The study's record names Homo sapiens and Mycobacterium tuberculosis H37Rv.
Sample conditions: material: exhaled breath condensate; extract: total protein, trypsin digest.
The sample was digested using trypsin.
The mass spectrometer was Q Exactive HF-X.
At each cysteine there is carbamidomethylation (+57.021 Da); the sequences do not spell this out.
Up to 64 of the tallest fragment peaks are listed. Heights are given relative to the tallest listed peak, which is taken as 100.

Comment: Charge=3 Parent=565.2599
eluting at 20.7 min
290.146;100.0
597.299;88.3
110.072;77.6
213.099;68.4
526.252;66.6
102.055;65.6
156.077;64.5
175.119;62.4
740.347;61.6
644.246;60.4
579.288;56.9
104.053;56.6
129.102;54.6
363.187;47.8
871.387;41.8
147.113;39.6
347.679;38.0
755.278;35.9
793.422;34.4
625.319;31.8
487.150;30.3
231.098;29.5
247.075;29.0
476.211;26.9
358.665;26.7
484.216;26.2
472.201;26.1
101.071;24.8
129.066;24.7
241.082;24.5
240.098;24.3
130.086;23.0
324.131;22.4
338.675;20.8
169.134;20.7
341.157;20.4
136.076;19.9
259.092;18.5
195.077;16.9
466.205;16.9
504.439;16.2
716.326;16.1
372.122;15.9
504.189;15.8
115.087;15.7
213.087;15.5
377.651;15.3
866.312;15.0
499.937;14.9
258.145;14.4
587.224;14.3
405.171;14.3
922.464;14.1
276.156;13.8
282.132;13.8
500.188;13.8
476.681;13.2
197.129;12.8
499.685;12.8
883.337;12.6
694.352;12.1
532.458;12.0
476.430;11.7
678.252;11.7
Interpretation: SGTHTLPVEQGDMQGH [secure, 99%]
PTMs: none; Formula: C69H108N22O26S; Calculated monoisotopic mass: 1692.7526 Da; Mass error: +3.1 ppm; Bonds covered: 11 of 15; Species: Bos taurus; Neutral mass: 1692.758 Da
Peaks accounted for: y1 = 156.077; y2 = 213.099; y3 = 341.157; y4 = 472.201; y5 = 587.224; y6 = 644.246; b5 = 484.216; b6 = 597.299; b7 = 694.352; b7^2 = 347.679; b8 = 793.422; b9 = 922.464; y3-NH3 = 324.131; y7-NH3 = 755.278; y7-H2O^2 = 377.651; y8-H2O = 883.337; y13-NH3^2 = 716.326; b5-H2O = 466.205; b6-H2O = 579.288; b6-H2O^2 = 290.146; b7-H2O^2 = 338.675; internal PV-CO = 169.134; internal PV = 197.129; internal DM = 247.075; immonium Q = 101.071; immonium E = 102.055; immonium M = 104.053; immonium H = 110.072